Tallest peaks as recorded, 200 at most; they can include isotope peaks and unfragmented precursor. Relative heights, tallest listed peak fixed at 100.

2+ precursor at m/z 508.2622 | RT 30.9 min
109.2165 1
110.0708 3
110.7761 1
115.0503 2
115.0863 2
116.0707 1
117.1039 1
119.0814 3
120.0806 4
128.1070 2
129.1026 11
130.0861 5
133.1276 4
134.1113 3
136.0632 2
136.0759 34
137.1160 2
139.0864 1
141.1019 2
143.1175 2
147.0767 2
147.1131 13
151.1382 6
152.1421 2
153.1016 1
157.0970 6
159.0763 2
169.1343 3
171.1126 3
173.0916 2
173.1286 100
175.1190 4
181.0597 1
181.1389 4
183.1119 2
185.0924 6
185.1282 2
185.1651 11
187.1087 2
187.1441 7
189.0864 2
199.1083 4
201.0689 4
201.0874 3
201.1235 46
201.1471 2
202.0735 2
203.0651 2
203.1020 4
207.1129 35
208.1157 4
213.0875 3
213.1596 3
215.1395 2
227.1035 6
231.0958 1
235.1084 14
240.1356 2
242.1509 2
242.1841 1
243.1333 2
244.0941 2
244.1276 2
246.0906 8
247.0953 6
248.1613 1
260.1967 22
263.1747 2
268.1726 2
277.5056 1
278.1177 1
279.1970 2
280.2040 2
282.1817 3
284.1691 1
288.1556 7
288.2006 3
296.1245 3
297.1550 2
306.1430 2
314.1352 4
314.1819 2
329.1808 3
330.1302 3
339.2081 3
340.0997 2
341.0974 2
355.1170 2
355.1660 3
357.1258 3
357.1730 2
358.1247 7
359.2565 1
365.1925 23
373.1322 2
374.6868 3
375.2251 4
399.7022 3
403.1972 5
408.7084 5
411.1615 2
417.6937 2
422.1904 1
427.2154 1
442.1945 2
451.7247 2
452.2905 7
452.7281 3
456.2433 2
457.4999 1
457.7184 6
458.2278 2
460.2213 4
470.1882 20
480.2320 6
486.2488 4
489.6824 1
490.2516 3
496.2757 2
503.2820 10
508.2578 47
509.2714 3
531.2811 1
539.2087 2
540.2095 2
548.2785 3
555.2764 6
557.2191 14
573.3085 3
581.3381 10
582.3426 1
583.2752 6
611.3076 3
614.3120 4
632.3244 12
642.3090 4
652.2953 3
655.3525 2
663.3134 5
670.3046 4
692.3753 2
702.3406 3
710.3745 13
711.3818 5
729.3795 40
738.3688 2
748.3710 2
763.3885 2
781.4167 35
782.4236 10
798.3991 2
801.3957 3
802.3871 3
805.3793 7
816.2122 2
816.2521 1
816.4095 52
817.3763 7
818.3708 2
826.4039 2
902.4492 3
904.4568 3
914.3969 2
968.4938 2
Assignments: 181.1389 [y1 +R[Label:13C(6)]]; 268.1726 [y2 +S]; 339.2081 [y3 +A]; 452.2905 [y4 +L]; 581.3381 [y5 +E]; 710.3745 [y6 +E]; 781.4167 [y7 +A]; 235.1084 [b2 +AY]; 306.1430 [b3 +A]; 692.3753 [y6-H2O]; 763.3885 [y7-H2O]; 817.3763 [b8-H2O]; 207.1129 [a2]; 508.2578 [parent 2+]; 330.1302 [internal-AEE]; 136.0759 [immonium Y]; 208.1157 [a2 isotope]; 582.3426 [y5 isotope]; 711.3818 [y6 isotope]; 782.4236 [y7 isotope]
Peptide matches:
1. AYAEELASR[Label:13C(6)], confident
Mods: a heavy SILAC label on R9 | Molecular formula: C37[13C]6H68N12O16 | Monoisotopic mass: 1014.5078 Da | Mass error: +2.1 ppm | Backbone bonds with an ion: 7 of 8 | Protein: Inactive hydroxysteroid dehydrogenase-like protein 1 (HSDL1, Q3SXM5) | Location: 82-90 | Precursor neutral mass: 1014.510 Da | Order not fixed by the main ion series: A1-Y2

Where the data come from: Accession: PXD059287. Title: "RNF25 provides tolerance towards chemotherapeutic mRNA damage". This one is from Homo sapiens. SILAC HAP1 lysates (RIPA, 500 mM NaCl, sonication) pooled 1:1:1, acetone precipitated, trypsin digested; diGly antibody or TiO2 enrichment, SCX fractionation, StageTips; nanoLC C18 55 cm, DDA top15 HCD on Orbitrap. The sample: strain: HAP1; material: cells; dose: 5 µM; time: 4 hours; extract: diGly (ubiquitin remnant) peptide enrichment. The sample was digested using trypsin. Acquisition: HCD on Q Exactive Plus.